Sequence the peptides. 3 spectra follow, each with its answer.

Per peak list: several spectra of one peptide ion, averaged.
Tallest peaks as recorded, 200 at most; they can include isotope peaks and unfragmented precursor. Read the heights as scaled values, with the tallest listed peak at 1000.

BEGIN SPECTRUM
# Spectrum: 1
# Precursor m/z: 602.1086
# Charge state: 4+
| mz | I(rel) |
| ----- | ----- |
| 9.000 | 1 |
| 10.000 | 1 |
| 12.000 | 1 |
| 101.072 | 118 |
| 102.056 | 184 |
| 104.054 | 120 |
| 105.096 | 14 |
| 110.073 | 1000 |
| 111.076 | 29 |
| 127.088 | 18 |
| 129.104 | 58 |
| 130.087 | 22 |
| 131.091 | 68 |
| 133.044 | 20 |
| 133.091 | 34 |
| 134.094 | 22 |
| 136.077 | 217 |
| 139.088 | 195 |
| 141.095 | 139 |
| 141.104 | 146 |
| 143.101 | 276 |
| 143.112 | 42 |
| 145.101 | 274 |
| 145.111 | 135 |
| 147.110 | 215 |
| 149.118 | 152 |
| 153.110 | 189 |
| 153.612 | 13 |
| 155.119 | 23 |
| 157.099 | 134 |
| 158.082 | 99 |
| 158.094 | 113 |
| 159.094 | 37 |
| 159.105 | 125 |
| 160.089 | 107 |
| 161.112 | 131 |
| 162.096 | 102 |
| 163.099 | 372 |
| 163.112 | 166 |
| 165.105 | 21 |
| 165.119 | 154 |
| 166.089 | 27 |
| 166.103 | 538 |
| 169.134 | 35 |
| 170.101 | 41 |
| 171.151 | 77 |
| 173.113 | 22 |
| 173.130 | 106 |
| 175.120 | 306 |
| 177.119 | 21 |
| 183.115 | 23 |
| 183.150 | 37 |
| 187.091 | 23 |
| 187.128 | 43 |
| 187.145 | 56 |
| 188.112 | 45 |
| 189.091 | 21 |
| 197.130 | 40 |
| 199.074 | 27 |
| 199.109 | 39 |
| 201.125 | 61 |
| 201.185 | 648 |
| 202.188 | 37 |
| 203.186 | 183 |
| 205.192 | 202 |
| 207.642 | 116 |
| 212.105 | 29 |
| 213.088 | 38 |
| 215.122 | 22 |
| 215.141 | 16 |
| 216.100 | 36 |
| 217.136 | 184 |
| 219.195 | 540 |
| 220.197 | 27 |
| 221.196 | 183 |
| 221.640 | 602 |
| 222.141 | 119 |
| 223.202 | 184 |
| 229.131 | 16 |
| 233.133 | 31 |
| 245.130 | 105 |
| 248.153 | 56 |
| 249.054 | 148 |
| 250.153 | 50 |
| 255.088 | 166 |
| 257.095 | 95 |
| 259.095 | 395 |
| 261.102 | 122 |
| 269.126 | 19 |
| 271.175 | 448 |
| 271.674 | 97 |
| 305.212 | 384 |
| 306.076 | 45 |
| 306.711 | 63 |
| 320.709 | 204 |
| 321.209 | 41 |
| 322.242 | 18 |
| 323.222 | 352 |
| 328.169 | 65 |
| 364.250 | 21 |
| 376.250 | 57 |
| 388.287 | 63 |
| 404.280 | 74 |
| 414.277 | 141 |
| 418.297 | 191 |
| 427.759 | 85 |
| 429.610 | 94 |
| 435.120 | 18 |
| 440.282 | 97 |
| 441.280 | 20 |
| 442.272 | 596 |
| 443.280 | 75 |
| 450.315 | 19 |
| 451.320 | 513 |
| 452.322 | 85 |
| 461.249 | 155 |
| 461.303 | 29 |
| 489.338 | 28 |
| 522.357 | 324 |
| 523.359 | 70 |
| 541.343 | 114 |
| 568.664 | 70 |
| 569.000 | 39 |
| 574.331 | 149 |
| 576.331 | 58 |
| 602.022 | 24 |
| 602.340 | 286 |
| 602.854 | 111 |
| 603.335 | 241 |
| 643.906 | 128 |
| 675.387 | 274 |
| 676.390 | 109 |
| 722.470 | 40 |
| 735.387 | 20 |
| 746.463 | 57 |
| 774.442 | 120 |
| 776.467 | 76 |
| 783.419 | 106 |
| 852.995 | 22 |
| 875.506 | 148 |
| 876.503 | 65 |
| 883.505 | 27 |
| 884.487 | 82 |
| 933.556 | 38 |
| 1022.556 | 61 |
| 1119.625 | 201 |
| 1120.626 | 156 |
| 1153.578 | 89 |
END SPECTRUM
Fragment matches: 101.072 = immonium Q, 110.073 = immonium H, 111.076 = immonium H iso1, 158.094 = y1-NH3, 175.120 = y1, 221.640 = b1++, 222.141 = b1++ iso1, 229.131 = y2-NH3, 271.175 = b2++, 271.674 = b2++ iso1, 305.212 = whole tag, 320.709 = b3++, 321.209 = b3++ iso1, 414.277 = a1, 427.759 = b5++, 429.610 = b6+++, 442.272 = b1, 443.280 = b1 iso1, 461.249 = y4, 541.343 = b2, 574.331 = y5, 643.906 = b6++, 675.387 = y6, 676.390 = y6 iso1, 774.442 = y7, 776.467 = y11++, 875.506 = y8, 876.503 = y8 iso1, 883.505 = y13++, 1022.556 = y9, 1119.625 = y10, 1120.626 = y10 iso1
Leading candidate: [iTRAQ8plex]-HVVVDK[iTRAQ8plex]PFTVTLSQAR
How sure: 0.99

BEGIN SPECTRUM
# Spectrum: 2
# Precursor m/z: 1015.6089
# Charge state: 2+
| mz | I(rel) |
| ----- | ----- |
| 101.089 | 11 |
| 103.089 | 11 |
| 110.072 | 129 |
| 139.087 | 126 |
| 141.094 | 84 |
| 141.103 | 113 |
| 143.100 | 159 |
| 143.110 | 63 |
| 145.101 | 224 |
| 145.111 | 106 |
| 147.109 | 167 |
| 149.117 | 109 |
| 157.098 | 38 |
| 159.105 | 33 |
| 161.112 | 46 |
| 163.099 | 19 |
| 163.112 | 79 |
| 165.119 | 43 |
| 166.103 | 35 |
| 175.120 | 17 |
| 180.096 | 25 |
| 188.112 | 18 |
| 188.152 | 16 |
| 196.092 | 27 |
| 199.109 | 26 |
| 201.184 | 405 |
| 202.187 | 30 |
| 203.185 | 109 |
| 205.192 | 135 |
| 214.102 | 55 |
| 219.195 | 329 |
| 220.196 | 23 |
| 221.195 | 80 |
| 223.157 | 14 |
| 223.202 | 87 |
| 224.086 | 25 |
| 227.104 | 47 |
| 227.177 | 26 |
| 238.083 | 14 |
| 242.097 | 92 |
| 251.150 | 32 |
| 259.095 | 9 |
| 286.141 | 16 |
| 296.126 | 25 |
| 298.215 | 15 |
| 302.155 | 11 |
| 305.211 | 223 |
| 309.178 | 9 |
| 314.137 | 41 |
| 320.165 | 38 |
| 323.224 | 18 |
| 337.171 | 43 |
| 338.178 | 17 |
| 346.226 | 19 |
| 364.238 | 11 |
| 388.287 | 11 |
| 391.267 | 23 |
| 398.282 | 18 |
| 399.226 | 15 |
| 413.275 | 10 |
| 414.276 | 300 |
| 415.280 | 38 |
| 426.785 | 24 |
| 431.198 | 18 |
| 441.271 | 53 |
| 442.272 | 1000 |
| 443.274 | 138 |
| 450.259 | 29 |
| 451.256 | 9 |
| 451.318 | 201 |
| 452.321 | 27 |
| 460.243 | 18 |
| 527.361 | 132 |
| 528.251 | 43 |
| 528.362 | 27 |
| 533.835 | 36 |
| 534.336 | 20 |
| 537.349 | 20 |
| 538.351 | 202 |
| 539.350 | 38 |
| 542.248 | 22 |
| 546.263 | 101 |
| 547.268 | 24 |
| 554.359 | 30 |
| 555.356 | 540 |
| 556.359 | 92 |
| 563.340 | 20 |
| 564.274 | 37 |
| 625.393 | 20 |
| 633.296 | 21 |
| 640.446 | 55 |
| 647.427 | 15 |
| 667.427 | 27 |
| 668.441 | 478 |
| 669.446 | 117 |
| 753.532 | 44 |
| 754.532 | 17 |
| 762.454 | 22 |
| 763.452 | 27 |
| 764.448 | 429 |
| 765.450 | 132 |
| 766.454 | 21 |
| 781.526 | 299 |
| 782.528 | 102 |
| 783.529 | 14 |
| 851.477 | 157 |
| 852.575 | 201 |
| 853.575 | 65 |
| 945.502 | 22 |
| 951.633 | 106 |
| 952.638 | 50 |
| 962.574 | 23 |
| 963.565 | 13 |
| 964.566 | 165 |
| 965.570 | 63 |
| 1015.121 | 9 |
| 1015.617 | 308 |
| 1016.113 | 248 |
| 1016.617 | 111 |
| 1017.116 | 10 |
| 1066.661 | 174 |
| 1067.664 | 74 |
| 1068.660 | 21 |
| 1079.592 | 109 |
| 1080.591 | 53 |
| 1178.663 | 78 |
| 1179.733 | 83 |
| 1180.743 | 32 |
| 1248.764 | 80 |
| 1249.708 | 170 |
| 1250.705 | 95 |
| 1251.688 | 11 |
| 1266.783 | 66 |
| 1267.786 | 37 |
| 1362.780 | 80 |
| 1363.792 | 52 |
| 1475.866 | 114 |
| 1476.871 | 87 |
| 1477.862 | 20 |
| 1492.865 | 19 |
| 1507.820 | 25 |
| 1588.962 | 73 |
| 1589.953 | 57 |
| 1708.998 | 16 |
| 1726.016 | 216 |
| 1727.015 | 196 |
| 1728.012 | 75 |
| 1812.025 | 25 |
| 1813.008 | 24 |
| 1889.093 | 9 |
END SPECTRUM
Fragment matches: 110.072 = immonium H, 199.109 = internal PE-CO, 227.104 = internal PE, 227.177 = internal IL, 286.141 = internal AVD, 296.126 = internal SPE-H2O, 298.215 = internal LIA, 305.211 = whole tag, 314.137 = internal SPE, 399.226 = internal IAVD, 414.276 = a1, 415.280 = a1 iso1, 442.272 = b1, 443.274 = b1 iso1, 451.318 = y1, 452.321 = y1 iso1, 527.361 = a2, 528.362 = a2 iso1, 533.835 = b7++, 534.336 = b7++ iso1, 537.349 = b2-H2O, 538.351 = y2, 539.350 = y2 iso1, 555.356 = b2, 556.359 = b2 iso1, 640.446 = a3, 668.441 = b3, 669.446 = b3 iso1, 753.532 = a4, 754.532 = a4 iso1, 764.448 = y4, 765.450 = y4 iso1, 766.454 = y4 iso2, 781.526 = b4, 782.528 = b4 iso1, 783.529 = b4 iso2, 851.477 = y5, 852.575 = b5, 853.575 = b5 iso1, 951.633 = b6, 952.638 = b6 iso1, 964.566 = y6, 965.570 = y6 iso1, 1015.617 = prec++, 1016.113 = prec++ iso1, 1016.617 = prec++ iso2, 1017.116 = prec++ iso3, 1066.661 = b7, 1067.664 = b7 iso1, 1068.660 = b7 iso2, 1079.592 = y7, 1080.591 = y7 iso1, 1178.663 = y8, 1179.733 = b8, 1180.743 = b8 iso1, 1248.764 = b9-H2O, 1249.708 = y9, 1250.705 = y9 iso1, 1251.688 = y9 iso2, 1266.783 = b9, 1267.786 = b9 iso1, 1362.780 = y10, 1363.792 = y10 iso1, 1475.866 = y11, 1476.871 = y11 iso1, 1477.862 = y11 iso2, 1492.865 = b11, 1588.962 = y12, 1589.953 = y12 iso1
Leading candidate: [iTRAQ8plex]-HILIAVDLSPESK[iTRAQ8plex]
How sure: 0.99

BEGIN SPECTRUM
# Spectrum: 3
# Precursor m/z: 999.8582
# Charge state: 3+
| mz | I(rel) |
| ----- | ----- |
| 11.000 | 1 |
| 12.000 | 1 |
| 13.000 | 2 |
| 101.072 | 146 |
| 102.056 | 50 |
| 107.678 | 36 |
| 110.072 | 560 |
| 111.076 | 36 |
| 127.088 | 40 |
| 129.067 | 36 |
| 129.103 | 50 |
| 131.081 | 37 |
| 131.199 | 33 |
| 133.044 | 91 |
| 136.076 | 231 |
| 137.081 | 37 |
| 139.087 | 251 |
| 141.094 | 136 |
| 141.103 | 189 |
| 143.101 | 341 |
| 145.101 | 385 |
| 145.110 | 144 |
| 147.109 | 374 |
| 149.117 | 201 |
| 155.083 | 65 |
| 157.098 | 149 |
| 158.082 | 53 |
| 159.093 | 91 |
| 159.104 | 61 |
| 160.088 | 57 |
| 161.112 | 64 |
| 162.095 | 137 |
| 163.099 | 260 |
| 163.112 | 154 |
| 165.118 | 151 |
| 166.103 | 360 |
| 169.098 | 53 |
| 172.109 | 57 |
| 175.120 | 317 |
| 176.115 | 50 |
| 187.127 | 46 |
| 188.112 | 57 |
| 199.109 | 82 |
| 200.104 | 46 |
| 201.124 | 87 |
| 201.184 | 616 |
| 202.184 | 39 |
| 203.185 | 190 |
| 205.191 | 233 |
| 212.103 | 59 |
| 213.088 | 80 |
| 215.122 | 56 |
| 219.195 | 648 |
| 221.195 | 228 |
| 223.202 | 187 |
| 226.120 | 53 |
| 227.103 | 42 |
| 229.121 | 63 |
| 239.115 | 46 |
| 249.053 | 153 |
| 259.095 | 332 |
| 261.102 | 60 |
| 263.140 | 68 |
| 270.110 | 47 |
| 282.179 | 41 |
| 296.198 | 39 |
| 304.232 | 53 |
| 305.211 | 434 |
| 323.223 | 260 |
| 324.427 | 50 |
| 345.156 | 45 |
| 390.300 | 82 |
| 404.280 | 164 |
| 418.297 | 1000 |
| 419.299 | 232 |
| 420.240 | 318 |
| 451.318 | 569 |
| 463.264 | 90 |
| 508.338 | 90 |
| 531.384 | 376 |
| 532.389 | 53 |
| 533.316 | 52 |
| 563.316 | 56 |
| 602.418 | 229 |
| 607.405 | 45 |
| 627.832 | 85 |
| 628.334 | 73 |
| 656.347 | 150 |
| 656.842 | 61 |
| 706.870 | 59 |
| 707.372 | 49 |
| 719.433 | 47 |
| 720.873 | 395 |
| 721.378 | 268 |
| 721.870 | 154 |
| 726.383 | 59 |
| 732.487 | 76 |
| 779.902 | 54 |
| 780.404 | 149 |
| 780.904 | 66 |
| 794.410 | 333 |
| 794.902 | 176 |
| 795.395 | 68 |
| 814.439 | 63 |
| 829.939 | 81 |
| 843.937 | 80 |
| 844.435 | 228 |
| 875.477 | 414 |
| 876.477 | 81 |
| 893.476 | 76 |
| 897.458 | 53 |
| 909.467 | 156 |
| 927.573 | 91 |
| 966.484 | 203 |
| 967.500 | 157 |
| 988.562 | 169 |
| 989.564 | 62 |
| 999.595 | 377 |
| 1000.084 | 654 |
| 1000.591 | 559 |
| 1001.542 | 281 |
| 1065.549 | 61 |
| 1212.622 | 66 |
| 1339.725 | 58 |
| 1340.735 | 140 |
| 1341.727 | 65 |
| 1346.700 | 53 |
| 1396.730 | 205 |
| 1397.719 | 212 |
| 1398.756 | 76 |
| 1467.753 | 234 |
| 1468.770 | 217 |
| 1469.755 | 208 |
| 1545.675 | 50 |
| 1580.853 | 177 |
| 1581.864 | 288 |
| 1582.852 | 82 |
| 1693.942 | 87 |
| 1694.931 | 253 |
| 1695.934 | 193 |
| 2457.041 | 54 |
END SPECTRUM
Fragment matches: 102.056 = immonium E, 110.072 = immonium H, 111.076 = immonium H iso1, 133.044 = immonium C(cam), 305.211 = whole tag, 420.240 = b1, 451.318 = y1, 508.338 = y2, 533.316 = b2, 563.316 = b7++, 627.832 = b8++, 628.334 = b8++ iso1, 656.347 = b9++, 656.842 = b9++ iso1, 707.372 = y4-H2O, 720.873 = b10++, 721.378 = b10++ iso1, 721.870 = b10++ iso2, 794.410 = b11++, 794.902 = b11++ iso1, 795.395 = b11++ iso2, 843.937 = b12++, 875.477 = b5, 876.477 = b5 iso1, 893.476 = b13++, 909.467 = y6, 966.484 = y7, 967.500 = y7 iso1, 988.562 = b6, 989.564 = b6 iso1, 1065.549 = y8, 1212.622 = y9
Leading candidate: [iTRAQ8plex]-DINLDIHEGEFVVFVGPSGC[Carbamidomethyl]GK[iTRAQ8plex]
How sure: 0.99

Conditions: Organism(s): Escherichia coli. Peptide fragmentation: HCD.